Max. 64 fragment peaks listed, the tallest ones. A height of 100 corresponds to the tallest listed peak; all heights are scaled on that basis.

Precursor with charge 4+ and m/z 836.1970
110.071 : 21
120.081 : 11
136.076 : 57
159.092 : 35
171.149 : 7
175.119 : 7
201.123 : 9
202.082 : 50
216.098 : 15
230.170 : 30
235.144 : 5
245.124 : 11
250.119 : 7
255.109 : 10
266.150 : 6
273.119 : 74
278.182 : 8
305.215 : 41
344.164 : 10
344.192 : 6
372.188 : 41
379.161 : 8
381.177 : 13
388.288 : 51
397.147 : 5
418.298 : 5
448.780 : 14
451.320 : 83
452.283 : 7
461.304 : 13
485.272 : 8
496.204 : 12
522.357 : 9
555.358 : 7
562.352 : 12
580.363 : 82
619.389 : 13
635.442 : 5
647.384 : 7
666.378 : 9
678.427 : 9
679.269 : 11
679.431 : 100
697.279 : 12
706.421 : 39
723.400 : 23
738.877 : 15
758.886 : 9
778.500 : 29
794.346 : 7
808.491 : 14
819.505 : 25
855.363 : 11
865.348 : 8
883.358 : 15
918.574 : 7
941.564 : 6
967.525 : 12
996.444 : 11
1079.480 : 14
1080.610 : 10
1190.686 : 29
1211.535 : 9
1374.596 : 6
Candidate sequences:
1) NSAVISWK[TMTpro]PPADDGGSWITNYVVEK[TMTpro] | very likely, 90%
Mods: a TMTpro tag on K8 and a TMTpro tag on K25; Molecular formula: C140[13C]14H235N33[15N]4O45; Precursor mass error: +0.0 ppm; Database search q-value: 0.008; Organism: Homo sapiens; Neutral mass: 3340.759 Da
Peak assignments:
451.32	y1
580.36	y2
679.43	y3
778.50	y4
941.56	y5
202.08	b2
273.12	b3
372.19	b4
485.27	b5
1190.69	b8
562.35	y2-H2O
255.11	b3-H2O
245.12	a3
344.19	a4
201.12	internal IS
216.10	internal TN
266.15	internal PPA
379.16	internal TNY
381.18	internal PPAD
496.20	internal PPADD
619.39	internal WK[TMTpro]
706.42	internal SWK[TMTpro]
819.51	internal ISWK[TMTpro]
136.08	imm Y
159.09	imm W
305.22	tag ion

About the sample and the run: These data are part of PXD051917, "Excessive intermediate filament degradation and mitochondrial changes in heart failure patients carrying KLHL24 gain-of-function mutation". Source organism: Homo sapiens. Proteolysis was carried out with trypsin. Setup: Orbitrap Exploris 480, HCD.